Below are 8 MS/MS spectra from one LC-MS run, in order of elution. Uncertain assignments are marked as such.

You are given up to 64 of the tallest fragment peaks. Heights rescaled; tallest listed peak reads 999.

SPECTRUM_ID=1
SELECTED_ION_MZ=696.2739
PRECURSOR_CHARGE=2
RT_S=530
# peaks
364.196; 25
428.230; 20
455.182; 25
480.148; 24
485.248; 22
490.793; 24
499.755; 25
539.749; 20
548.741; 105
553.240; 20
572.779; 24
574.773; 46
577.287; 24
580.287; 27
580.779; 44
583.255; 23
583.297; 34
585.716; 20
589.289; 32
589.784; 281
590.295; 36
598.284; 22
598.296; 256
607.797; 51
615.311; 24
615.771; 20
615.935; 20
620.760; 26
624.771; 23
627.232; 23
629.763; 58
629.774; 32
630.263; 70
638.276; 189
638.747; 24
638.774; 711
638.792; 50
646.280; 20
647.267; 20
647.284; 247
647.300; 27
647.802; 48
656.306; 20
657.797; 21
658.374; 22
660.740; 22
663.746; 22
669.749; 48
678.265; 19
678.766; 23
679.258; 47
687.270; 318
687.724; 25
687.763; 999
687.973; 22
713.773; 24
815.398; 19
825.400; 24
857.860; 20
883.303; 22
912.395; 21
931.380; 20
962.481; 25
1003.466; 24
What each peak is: {"y5": 658.374, "y7": 912.395, "y9^2": 548.741, "b4": 480.148, "y6-H3PO4^2": 364.196, "y9-H3PO4^2": 499.755, "y10-H3PO4^2": 583.255, "precursor-H3PO4^2": 647.284, "precursor-H2O^2": 687.270, "precursor-NH3^2": 687.763}
Possible peptides: {"QS[Phospho]PSSS[Phospho]PTRER": "moderate", "QS[Phospho]PSSSPT[Phospho]RER": "very weak"}
Same sequence; the site is what is uncertain.

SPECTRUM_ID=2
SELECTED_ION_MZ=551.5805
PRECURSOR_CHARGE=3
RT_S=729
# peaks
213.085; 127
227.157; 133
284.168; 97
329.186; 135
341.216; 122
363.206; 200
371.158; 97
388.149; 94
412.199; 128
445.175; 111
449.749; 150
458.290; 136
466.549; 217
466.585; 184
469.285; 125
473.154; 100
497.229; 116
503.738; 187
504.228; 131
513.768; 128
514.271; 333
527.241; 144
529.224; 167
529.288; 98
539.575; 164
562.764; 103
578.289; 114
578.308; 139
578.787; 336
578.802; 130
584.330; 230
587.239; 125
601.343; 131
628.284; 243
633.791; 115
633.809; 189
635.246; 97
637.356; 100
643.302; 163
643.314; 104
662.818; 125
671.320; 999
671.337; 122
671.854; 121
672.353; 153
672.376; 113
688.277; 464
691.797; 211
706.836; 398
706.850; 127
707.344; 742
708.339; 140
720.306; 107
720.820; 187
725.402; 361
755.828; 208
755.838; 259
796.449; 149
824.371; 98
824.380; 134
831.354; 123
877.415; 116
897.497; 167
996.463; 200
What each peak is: {"y8^2": 412.199, "y11^2": 562.764, "y13^2": 691.797, "y14^2": 720.306, "y15^2": 755.828, "b6": 529.224, "y8-H3PO4": 725.402, "y8-H3PO4^2": 363.206, "y9-H3PO4": 796.449, "y10-H3PO4": 897.497, "y11-H3PO4^2": 513.768, "y12-H3PO4^2": 578.289, "y14-H3PO4^2": 671.320, "y15-H3PO4^2": 706.836}
Possible peptides: {"AAAGEEETAAAGS[Phospho]PGRK": "strong", "AAAGEEET[Phospho]AAAGSPGRK": "very weak"}
Same sequence; the site is what is uncertain.

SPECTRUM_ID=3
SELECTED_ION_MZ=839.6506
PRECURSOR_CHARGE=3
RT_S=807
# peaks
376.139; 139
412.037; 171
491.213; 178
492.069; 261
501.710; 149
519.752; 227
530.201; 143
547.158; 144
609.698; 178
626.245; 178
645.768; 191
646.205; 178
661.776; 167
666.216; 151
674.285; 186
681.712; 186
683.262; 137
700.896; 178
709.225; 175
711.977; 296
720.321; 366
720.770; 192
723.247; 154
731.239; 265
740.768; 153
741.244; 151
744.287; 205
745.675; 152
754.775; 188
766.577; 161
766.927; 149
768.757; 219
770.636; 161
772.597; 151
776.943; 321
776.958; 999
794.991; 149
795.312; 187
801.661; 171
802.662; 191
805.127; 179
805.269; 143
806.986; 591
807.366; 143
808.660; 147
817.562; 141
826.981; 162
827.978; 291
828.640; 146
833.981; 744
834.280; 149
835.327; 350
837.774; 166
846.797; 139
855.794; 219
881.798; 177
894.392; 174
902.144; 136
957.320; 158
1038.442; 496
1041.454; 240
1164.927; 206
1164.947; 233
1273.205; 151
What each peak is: {"y7": 720.321, "y8": 807.366, "y9": 894.392, "y10^2": 491.213, "y11": 1038.442, "y22^2": 1164.927, "y22^3": 776.958, "b14^2": 768.757, "b16^2": 855.794, "b12-H2O^2": 681.712, "b13-H2O^2": 731.239, "b16-H2O^2": 846.797, "precursor-H3PO4^3": 806.986, "precursor-NH3^3": 833.981}
Possible peptides: {"STPES[Phospho]GDSDKES[Phospho]VGSSSTSNEGGR": "very weak", "STPES[Phospho]GDS[Phospho]DKESVGSSSTSNEGGR": "very weak", "STPESGDS[Phospho]DKES[Phospho]VGSSSTSNEGGR": "very weak", "S[Phospho]TPESGDSDKES[Phospho]VGSSSTSNEGGR": "very weak"}
Same sequence; the site is what is uncertain.

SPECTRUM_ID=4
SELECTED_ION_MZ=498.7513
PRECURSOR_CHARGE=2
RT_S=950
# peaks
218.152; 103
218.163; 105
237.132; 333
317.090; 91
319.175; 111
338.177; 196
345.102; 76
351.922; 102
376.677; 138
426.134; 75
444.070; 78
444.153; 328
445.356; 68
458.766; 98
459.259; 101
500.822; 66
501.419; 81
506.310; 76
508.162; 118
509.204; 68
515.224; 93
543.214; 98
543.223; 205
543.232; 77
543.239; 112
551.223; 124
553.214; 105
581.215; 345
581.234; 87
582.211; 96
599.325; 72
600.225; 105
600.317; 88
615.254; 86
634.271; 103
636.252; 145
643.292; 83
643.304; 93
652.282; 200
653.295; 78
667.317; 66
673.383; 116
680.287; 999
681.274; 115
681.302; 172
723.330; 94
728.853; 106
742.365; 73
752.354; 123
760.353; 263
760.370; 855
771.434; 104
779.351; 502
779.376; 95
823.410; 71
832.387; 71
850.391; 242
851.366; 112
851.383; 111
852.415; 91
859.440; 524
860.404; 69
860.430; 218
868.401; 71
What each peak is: {"y2": 218.152, "y6": 760.370, "y7": 859.440, "b2": 237.132, "b4": 581.215, "b5": 680.287, "b6": 779.351, "b7": 850.391, "y6-H2O": 742.365, "b7-H2O": 832.387, "VTY[Phospho] internal": 444.153, "VTY[Phospho]V internal": 543.223}
Possible peptides: {"HVTY[Phospho]VVAK": "very strong"}

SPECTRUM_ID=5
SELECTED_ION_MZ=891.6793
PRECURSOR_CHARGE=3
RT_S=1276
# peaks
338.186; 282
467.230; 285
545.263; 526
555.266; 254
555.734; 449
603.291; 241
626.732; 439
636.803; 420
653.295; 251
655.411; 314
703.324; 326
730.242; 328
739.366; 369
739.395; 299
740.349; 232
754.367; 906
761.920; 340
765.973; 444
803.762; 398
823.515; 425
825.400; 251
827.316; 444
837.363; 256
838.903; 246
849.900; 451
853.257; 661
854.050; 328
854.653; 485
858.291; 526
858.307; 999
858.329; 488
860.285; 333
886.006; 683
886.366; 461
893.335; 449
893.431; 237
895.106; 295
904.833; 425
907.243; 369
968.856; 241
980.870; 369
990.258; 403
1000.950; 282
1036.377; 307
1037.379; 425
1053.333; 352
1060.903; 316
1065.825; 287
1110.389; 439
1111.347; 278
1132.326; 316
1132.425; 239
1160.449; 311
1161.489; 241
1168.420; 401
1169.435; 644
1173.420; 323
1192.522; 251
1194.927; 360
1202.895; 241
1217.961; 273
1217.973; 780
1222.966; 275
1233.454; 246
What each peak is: {"y5": 545.263, "y19^2": 1168.420, "y20^2": 1217.961, "b3": 338.186, "b4": 467.230, "b9": 1132.425, "b10": 1233.454, "b16^2": 1036.377, "y8-NH3": 837.363, "y14-NH3^2": 827.316, "precursor-NH3^3": 886.006}
Possible peptides: {"THVESC[Carbamidomethyl]C[Carbamidomethyl]EETY[Phospho]ETLDHGSEPGR": "moderate", "THVESC[Carbamidomethyl]C[Carbamidomethyl]EETYET[Phospho]LDHGSEPGR": "very weak"}
Same sequence; the site is what is uncertain.

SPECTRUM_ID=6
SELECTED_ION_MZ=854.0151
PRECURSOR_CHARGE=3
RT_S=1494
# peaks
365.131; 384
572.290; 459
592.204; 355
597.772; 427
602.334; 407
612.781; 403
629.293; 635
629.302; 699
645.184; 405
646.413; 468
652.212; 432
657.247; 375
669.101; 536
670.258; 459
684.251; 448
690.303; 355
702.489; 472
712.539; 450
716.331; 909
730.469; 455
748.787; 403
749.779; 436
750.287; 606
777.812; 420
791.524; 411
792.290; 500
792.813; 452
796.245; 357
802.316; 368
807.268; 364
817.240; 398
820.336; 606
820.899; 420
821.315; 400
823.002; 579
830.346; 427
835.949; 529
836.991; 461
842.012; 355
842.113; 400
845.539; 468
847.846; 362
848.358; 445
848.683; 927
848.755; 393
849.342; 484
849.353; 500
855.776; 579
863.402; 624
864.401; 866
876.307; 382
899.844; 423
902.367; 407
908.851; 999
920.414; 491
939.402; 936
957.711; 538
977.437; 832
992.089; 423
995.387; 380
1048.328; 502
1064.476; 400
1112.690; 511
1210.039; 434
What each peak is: {"y6": 629.302, "y7": 716.331, "y8": 863.402, "y9": 920.414, "y10": 977.437, "y11": 1064.476, "b9": 939.402, "b12^2": 684.251, "b13^2": 748.787, "b14^2": 792.290, "y15-H2O^2": 802.316}
Possible peptides: {"QDHPSSMGVY[Phospho]GQESGGFSGPGENR": "moderate"}

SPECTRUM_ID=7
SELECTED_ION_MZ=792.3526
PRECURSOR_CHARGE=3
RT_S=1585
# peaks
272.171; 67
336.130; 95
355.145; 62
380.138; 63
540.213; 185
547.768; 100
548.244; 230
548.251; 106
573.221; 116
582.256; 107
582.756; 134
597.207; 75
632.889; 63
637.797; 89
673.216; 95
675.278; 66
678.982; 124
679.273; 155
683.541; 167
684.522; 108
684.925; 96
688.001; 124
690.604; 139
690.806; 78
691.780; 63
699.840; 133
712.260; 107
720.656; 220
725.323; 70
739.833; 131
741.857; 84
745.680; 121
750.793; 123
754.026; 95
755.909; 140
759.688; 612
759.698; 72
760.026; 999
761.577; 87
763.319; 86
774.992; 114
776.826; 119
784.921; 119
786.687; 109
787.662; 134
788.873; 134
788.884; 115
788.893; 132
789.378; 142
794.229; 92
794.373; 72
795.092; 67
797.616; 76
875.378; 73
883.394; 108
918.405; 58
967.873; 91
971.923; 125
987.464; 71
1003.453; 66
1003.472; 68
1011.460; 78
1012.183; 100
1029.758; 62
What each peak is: {"y2": 272.171, "y4": 540.213, "y6": 712.260, "y13^2": 776.826, "y18^2": 1011.460, "b14^2": 788.873, "b17^2": 918.405, "y11-H3PO4^2": 582.256, "b3-H2O": 336.130, "b19-H3PO4^2": 1003.453, "precursor-H3PO4^3": 759.688, "precursor-NH3^3": 786.687, "y11-H3PO4^2+i": 582.756, "precursor-H3PO4^3+i": 760.026, "b14^2+i": 789.378}
Possible peptides: {"TDHGAEIVYKS[Phospho]PVVSGDTS[Phospho]PR": "weak", "TDHGAEIVY[Phospho]KSPVVSGDTS[Phospho]PR": "very weak", "TDHGAEIVYKSPVVS[Phospho]GDTS[Phospho]PR": "very weak", "TDHGAEIVYKS[Phospho]PVVSGDT[Phospho]SPR": "very weak"}
Same sequence; the site is what is uncertain.

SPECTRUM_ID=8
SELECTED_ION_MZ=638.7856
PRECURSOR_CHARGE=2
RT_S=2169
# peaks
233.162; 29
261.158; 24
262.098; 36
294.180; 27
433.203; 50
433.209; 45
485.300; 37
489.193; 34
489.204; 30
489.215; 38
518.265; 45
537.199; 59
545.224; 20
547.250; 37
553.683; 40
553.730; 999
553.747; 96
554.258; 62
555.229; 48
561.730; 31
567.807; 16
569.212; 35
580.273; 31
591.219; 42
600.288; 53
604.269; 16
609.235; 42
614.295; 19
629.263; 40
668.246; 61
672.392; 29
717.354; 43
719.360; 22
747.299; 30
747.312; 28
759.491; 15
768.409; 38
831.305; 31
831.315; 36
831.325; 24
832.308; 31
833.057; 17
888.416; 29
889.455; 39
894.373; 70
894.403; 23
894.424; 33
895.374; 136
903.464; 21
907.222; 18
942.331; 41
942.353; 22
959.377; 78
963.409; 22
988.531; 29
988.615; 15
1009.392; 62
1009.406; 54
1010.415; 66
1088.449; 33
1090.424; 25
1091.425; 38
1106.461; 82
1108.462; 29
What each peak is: {"y5": 747.312, "y6": 894.373, "y7": 1009.406, "y8": 1106.461, "y8^2": 553.730, "y8-H2O": 1088.449, "y8-NH3^2": 545.224, "y7+i": 1010.415}
Possible peptides: {"AVPDFEY[Phospho]SIR": "strong"}

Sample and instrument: Organism of origin: Homo sapiens. Sample details: strain: HEK293T; material: cell lysate; extract: TiO2 phosphopeptide enrichment. Digestion was done with trypsin.